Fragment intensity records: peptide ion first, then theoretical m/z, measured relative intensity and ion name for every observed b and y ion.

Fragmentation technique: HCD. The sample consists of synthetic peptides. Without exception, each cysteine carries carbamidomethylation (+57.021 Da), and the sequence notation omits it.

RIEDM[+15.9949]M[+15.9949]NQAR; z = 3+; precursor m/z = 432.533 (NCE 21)
1. {175.12, 15} <y1>
2. {187.61, 3} <y3²⁺>
3. {244.63, 5} <y4²⁺>
4. {246.16, 58} <y2>
5. {270.19, 12} <b2>
6. {318.15, 33} <y5²⁺>
7. {331.15, 80} <b5²⁺>
8. {374.21, 71} <y3>
9. {391.67, 24} <y6²⁺>
10. {399.24, 28} <b3>
11. {404.67, 28} <b6²⁺>
12. {449.18, 6} <y7²⁺>
13. {461.69, 20} <b7²⁺>
14. {488.26, 100} <y4>
15. {514.26, 88} <b4>
16. {525.72, 25} <b8²⁺>
17. {635.29, 39} <y5>
18. {661.30, 82} <b5>
19. {808.33, 10} <b6>

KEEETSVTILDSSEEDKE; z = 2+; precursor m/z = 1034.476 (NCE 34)
1. {148.06, 18} <y1>
2. {258.14, 43} <b2>
3. {276.16, 100} <y2>
4. {387.19, 32} <b3>
5. {391.18, 57} <y3>
6. {516.23, 14} <b4>
7. {520.22, 21} <y4>
8. {617.28, 14} <b5>
9. {649.27, 11} <y5>
10. {704.31, 14} <b6>
11. {736.30, 18} <y6>
12. {803.38, 18} <b7>
13. {823.33, 36} <y7>
14. {904.43, 14} <b8>
15. {938.36, 18} <y8>
16. {1017.51, 11} <b9>

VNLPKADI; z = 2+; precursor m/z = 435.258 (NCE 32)
1. {132.10, 16} <y1>
2. {214.12, 76} <b2>
3. {247.13, 4} <y2>
4. {272.16, 2} <y5²⁺>
5. {327.20, 3} <b3>
6. {446.26, 19} <y4>
7. {543.31, 100} <y5>
8. {656.40, 30} <y6>
9. {738.41, 4} <b7>
10. {770.44, 15} <y7>

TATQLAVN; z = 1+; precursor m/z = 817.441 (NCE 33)
1. {133.06, 17} <y1>
2. {173.09, 100} <b2>
3. {232.13, 28} <y2>
4. {274.14, 30} <b3>
5. {402.20, 77} <b4>
6. {416.25, 17} <y4>
7. {515.28, 93} <b5>
8. {586.32, 63} <b6>
9. {685.39, 15} <b7>